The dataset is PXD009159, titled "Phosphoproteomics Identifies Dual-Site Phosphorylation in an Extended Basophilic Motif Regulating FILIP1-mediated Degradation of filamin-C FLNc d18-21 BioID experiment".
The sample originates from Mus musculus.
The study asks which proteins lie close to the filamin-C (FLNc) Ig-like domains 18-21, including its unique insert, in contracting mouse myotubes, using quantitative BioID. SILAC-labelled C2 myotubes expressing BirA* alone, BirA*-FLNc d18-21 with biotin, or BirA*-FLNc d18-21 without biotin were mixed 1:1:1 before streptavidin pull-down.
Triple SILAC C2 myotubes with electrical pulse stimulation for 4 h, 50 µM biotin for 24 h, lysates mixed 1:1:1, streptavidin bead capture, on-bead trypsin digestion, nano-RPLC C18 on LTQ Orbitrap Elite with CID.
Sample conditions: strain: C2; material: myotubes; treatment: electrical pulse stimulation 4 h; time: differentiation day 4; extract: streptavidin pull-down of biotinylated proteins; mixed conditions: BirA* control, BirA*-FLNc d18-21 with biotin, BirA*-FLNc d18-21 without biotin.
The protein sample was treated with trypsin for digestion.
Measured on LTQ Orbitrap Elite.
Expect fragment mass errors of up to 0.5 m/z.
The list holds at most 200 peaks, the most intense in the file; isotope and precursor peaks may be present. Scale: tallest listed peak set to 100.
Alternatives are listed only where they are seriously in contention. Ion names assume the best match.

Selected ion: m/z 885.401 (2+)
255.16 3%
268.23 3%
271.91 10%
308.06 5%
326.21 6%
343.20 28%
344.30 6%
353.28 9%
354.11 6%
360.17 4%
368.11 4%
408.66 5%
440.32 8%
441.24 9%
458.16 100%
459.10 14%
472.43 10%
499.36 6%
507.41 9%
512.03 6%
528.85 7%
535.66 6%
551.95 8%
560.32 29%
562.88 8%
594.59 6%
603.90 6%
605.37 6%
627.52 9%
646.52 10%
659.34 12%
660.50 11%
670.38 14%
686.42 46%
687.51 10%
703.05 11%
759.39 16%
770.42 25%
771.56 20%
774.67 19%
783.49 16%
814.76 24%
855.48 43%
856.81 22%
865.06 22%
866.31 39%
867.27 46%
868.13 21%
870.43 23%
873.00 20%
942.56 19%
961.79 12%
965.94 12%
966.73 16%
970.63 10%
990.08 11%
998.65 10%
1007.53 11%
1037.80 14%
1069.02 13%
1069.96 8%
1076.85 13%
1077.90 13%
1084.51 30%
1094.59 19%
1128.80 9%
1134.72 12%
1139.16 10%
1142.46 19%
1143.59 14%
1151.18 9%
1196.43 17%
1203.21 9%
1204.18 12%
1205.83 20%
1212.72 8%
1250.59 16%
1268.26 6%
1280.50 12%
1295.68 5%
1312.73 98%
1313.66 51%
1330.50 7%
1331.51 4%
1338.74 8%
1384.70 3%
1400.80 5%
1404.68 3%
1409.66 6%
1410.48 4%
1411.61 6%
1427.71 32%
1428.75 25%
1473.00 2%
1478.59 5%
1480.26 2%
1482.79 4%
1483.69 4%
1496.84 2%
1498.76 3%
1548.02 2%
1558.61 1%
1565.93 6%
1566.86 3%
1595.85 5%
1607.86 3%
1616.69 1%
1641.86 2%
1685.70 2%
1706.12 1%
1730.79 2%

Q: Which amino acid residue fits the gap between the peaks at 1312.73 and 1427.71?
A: Delta = 114.98; match: aspartate (D) (residue mass 115.03).

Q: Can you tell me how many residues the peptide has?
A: It contains 16 residues.

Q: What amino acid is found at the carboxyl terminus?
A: Residue: arginine (R).

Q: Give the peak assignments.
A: 686.42 [y6], 1312.73 [y12], 1427.71 [y13], 870.43 [b8], 1084.51 [b10], 1498.76 [b14], 255.16 [y2-NH3], 783.49 [y7-H2O], 343.20 [b3 or y3], 441.24 [b4-NH3 or y4-NH3], 458.16 [y4 or b4], 687.51 [y6 13C], 1313.66 [y12 13C], 1428.75 [y13 13C]

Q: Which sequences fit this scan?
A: RADDPAEDVDVEDAPR
Reliability: 98%

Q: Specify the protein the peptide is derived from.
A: Histone-lysine N-methyltransferase NSD2 (Nsd2, Q8BVE8), residues 531 to 546.